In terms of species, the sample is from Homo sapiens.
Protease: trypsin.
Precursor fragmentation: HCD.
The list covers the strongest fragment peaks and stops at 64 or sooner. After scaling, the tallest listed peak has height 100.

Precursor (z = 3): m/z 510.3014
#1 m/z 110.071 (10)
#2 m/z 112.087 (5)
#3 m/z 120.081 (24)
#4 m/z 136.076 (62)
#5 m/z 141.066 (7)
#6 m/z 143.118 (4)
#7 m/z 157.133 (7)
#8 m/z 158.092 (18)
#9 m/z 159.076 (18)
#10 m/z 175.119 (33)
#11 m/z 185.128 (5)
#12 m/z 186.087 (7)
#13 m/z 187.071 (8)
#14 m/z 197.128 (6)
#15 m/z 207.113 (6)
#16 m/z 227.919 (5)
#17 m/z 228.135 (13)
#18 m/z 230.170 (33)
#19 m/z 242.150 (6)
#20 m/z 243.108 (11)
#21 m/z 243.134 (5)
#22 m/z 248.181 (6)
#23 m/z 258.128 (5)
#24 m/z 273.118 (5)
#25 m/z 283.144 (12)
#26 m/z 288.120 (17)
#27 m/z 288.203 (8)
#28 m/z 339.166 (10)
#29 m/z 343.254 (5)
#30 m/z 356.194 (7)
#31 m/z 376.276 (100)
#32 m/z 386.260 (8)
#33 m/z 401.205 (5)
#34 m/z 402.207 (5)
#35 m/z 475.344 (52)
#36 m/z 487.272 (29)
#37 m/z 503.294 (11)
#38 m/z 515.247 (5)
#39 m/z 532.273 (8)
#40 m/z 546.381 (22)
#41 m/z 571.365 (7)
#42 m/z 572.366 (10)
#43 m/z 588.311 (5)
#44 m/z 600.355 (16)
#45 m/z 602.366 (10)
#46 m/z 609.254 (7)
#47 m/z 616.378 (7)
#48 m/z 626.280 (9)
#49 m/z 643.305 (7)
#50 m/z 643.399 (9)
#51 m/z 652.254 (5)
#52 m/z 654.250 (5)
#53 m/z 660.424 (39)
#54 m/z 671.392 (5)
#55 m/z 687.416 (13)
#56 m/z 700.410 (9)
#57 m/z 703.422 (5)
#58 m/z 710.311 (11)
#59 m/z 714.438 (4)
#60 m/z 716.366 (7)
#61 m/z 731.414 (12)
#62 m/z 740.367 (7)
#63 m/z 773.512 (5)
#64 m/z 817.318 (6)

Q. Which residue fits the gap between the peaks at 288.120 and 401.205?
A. A residue mass of 113.084, that of leucine or isoleucine (L/I), matches the observed gap of 113.085.

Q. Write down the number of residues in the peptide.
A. Residues: 12.

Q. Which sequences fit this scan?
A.
1) TGELNQLLNAVK(tmt), 0.99

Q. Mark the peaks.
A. 141.066 [b2-H2O]; 159.076 [b2]; 230.170 [whole tag]; 288.120 [b3]; 356.194 [int LNQ]; 376.276 [y1]; 401.205 [b4]; 475.344 [y2]; 515.247 [b5]; 546.381 [y3]; 626.280 [b6-NH3]; 643.305 [b6]; 643.399 [y4-NH3]; 660.424 [y4]; 773.512 [y5]